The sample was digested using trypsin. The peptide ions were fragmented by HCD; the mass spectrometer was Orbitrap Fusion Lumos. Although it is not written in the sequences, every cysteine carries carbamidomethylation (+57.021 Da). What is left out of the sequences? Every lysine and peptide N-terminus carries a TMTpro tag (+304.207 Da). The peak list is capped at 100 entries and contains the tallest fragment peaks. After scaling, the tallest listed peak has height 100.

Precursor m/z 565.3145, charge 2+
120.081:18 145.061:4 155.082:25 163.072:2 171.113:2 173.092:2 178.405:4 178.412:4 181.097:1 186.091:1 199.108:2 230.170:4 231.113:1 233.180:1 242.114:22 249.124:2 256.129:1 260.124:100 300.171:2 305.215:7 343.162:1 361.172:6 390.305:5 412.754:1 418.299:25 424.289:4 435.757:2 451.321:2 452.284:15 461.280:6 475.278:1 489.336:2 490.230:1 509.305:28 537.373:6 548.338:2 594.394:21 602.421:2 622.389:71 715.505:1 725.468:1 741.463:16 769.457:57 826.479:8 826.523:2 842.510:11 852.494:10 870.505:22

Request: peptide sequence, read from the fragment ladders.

For precursor m/z 565.3145 and charge 2+: neutral mass 1128.614 Da.

y ladder from the C-terminus, baseline water + proton = 19.018:
y2 163.072: +144.054 = a gap that fits G + S (order open)
y3 260.124: +97.052 = P
y4 361.172: +101.048 = T
The whole peptide (MH+) lies 768.45 above the last y ion, matching a gap that this step does not resolve

Start at 1.007 (a proton) and follow the b series from the N-terminus:
b1 452.284: +451.277 = F with the terminal +304.21
b2 509.305: +57.021 = G
b3 622.389: +113.084 = L/I
b4 769.457: +147.068 = F
b5 870.505: +101.048 = T
From the final b ion to the full peptide (MH+, water subtracted): 241.11 = a gap that this step does not resolve

Combined: FGLFTP<gap 144.054>. These steps give only the mass of each gap. Read L as L or I.

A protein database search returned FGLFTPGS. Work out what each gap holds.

- GS: calculated 144.053, observed 144.054
Whole peptide: calculated 1128.614 Da, measured 1128.614.

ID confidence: secure
Matched peaks:
120.081  immonium F
145.061  y2-H2O
155.082  int(PG)
163.072  y2
171.113  int(GL)
181.097  int(TP-H2O)
199.108  int(TP)
231.113  int(FT-H2O)
242.114  y3-H2O
249.124  int(FT)
256.129  int(TPG)
260.124  y3
305.215  whole tag
343.162  y4-H2O
361.172  y4
424.289  a1
452.284  b1
490.230  y5-H2O
509.305  b2
594.394  a3
622.389  b3
741.463  a4
769.457  b4
842.510  a5
852.494  b5-H2O
870.505  b5